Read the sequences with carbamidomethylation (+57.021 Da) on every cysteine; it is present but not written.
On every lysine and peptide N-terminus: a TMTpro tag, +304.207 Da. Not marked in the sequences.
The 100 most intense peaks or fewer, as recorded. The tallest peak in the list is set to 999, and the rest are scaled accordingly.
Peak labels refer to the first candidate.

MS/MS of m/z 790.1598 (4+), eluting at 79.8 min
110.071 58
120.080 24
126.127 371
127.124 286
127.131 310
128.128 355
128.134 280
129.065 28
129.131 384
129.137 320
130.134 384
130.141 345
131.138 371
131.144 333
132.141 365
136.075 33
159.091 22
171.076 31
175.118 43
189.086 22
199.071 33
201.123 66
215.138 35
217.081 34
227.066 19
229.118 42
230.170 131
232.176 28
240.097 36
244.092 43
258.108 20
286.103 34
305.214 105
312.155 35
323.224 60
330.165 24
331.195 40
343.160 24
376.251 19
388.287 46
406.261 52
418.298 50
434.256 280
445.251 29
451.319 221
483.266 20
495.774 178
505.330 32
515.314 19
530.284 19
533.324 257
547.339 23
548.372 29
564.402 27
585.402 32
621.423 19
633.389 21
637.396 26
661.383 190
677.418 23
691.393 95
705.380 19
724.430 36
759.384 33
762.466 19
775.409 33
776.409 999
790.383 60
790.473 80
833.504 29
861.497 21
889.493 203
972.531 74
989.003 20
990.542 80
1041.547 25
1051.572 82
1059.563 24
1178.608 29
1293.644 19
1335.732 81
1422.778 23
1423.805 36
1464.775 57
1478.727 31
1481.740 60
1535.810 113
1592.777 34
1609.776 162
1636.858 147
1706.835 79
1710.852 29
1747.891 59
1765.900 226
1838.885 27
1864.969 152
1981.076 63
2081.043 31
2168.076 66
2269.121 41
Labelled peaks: y1 = 451.319, y2 = 637.396, y3 = 724.430, y6 = 1051.572, y8 = 1335.732, y9 = 1464.775, y10 = 1535.810, y11 = 1636.858, y12 = 1765.900, y13 = 1864.969, y15 = 2081.043, y16 = 2168.076, y17 = 2269.121, b1 = 434.256, b2 = 533.324, b3 = 661.383, b4 = 776.409, b5 = 889.493, b6 = 990.542, b9 = 1293.644, y12-H2O = 1747.891, y14-NH3^2 = 989.003, b2-H2O = 515.314, b4-NH3 = 759.384, b6-H2O = 972.531, b7-H2O = 1059.563, a1 = 406.261, a2 = 505.330, a3 = 633.389, a5 = 861.497, internal TS-H2O = 171.076, internal TS = 189.086, internal SE-H2O = 199.071, internal DI-CO = 201.123, internal IT = 215.138, internal SE = 217.081, internal DI = 229.118, internal EQ-H2O = 240.097, internal QD = 244.092, internal EQ = 258.108, internal DIT-H2O = 312.155, internal DIT = 330.165, internal VQD = 343.160, internal QRPT = 483.266, immonium W = 159.091, intact tag = 305.214, tag reporter = 126.127, tag reporter = 127.124, tag reporter = 127.131, tag reporter = 128.128, tag reporter = 128.134, tag reporter = 129.131, tag reporter = 129.137, tag reporter = 130.134, tag reporter = 130.141, tag reporter = 131.138, tag reporter = 131.144, tag reporter = 132.141
Putative peptide: EVQDITSSEVETAEQRPTESWK (confidence 0.99)
Calculated mass: 3156.6072 Da
Share of listed intensity explained: 81%
Bond coverage: 17 of 21
Order taken from the database: S8-E9, Q15-R16, P17-E19

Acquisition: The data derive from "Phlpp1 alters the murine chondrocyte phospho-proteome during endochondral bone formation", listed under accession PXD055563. Derived from Mus musculus. The sample: material: chondrocytes; extract: total protein (unenriched); fraction: 03. enzyme=trypsin. Source instrument: Orbitrap Fusion Lumos.